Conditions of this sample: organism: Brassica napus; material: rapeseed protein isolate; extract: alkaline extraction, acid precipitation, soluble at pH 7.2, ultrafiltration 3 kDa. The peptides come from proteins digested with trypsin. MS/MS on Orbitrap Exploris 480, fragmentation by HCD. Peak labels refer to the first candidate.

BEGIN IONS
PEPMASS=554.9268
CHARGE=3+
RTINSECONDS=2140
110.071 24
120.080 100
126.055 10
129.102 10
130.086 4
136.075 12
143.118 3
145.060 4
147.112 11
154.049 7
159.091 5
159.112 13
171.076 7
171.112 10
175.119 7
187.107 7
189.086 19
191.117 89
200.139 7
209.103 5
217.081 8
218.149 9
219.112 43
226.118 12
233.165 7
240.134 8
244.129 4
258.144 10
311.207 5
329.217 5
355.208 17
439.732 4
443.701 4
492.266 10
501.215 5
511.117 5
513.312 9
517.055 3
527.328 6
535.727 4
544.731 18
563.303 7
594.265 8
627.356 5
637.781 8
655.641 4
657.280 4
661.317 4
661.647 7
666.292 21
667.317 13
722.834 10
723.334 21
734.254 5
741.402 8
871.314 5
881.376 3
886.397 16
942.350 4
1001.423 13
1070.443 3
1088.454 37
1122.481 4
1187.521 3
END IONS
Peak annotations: y1 = 147.112, y2 = 218.149, y3 = 355.208, y4 = 492.266, y5 = 563.303, y6 = 723.334, y7 = 886.397, y7^2+ = 443.701, y8 = 1001.423, y8^2+ = 501.215, y9 = 1088.454, y9^2+ = 544.731, y10 = 1187.521, y10^2+ = 594.265, y11^2+ = 637.781, y12^2+ = 666.292, y13^2+ = 722.834, b2 = 219.112, y1-H2O = 129.102, y1-NH3 = 130.086, y2-H2O = 200.139, y9-H2O = 1070.443, y9-H2O^2+ = 535.727, y12-H2O^2+ = 657.280, a2 = 191.117, int LG-CO = 143.118, int GS = 145.060, int SV-CO = 159.112, int LG = 171.112, int SV = 187.107, int AH = 209.103, int GSV-H2O = 226.118, int LGS-H2O = 240.134, int GSV = 244.129, int LGS = 258.144, imm H = 110.071, imm F = 120.080, imm Y = 136.075
Top hit: AFLGSVSDYC(+57.02)AHHAK, 99%
Chemical formula: C73H107N21O22S; Intensity explained: 78%; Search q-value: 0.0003; Observed mass: 1661.759 Da